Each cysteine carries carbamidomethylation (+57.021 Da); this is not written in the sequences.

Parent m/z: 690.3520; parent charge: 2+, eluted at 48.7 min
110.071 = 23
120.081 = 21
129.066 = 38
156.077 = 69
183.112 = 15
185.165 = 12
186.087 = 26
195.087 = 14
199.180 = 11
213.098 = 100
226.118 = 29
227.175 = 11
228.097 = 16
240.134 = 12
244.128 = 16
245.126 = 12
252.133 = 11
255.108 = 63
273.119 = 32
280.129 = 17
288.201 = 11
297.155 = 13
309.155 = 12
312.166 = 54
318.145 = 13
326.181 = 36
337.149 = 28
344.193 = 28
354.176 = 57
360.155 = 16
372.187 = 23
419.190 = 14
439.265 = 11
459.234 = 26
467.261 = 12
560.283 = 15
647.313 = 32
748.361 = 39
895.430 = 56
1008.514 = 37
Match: GAGSVIFTSTFVGH, confident, 99%
Bonds covered: 12 of 13
Order not fixed by the main ion series: G1-A2
Fragment assignments:
- 110.071: imm H
- 120.081: imm F
- 129.066: b2
- 156.077: y1
- 186.087: b3
- 195.087: y2-H2O
- 213.098: y2
- 226.118: GSV-H2O internal
- 244.128: GSV internal
- 245.126: a4
- 255.108: b4-H2O
- 273.119: b4
- 312.166: y3
- 344.193: a5
- 354.176: b5-H2O
- 372.187: b5
- 459.234: y4
- 467.261: b6-H2O
- 560.283: y5
- 647.313: y6
- 748.361: y7
- 895.430: y8
- 1008.514: y9

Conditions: Cleavage enzyme: trypsin. Fragmentation was carried out by HCD, with Q Exactive as the instrument.